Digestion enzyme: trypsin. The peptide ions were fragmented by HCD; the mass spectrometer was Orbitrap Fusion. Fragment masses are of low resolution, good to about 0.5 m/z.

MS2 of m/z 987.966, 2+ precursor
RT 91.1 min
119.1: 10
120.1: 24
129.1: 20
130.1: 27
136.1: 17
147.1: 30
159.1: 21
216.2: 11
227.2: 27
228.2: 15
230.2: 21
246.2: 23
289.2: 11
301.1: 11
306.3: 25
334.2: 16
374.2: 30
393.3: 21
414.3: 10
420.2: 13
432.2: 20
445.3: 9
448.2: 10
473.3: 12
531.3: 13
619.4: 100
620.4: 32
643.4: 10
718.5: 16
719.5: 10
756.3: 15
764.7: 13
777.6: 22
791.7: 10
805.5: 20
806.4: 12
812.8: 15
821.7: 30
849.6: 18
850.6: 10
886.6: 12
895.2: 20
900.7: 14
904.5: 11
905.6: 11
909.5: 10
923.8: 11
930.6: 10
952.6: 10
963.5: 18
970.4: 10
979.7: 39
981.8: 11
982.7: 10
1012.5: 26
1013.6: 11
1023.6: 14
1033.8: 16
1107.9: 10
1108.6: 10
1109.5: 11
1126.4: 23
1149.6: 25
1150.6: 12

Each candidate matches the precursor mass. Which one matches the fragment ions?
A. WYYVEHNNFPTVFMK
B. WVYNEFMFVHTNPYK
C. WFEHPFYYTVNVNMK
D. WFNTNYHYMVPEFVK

It's D: WFNTNYHYMVPEFVK.

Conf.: high
Identified fragments:
147.1  y1
246.2  y2
393.3  y3
619.4  y5
718.5  y6
849.6  y7
1012.5  y8
1149.6  y9
821.7  y13^2
334.2  b2
448.2  b3
963.5  b7
1126.4  b8
129.1  y1-H2O
130.1  y1-NH3
531.3  b4-H2O
1109.5  b8-NH3
306.3  a2
420.2  a3
120.1  imm(F)
136.1  imm(Y)
620.4  y5 M+1
850.6  y7 M+1
1013.6  y8 M+1
1150.6  y9 M+1